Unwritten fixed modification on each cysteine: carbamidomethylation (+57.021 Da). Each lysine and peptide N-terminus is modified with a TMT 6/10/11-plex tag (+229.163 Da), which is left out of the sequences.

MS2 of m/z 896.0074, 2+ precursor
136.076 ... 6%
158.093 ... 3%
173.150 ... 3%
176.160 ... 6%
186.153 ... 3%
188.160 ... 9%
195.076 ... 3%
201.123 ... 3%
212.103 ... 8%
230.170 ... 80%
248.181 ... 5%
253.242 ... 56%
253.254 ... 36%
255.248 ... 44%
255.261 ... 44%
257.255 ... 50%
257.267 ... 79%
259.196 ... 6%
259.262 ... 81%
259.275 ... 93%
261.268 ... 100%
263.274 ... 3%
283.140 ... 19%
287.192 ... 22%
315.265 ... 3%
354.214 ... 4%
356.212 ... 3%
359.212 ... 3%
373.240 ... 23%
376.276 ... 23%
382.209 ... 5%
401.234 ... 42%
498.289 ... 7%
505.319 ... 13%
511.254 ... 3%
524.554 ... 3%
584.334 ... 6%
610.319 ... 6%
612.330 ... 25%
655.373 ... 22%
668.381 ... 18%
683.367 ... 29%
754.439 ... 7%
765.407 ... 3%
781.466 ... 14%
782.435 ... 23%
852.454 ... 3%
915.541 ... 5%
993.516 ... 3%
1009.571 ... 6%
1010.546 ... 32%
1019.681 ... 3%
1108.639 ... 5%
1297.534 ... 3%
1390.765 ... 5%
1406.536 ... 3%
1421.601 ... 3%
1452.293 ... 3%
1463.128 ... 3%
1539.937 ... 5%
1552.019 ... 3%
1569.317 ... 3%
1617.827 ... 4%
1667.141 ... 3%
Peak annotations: no ion series assigned
Ranking: no reliable match
Precursor neutral mass: 1790.000 Da

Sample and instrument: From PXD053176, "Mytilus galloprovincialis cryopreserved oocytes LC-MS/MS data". The sample was sourced from Mytilus galloprovincialis. Recorded for this sample: material: oocytes; multiplexed conditions: seawater control, DMSO 1.5 M, ethylene glycol 1.5 M, each cryoprotectant with flash freezing or monitored slow freezing; fraction: 4. The peptides come from proteins digested with trypsin. Instrument = LTQ Orbitrap Elite.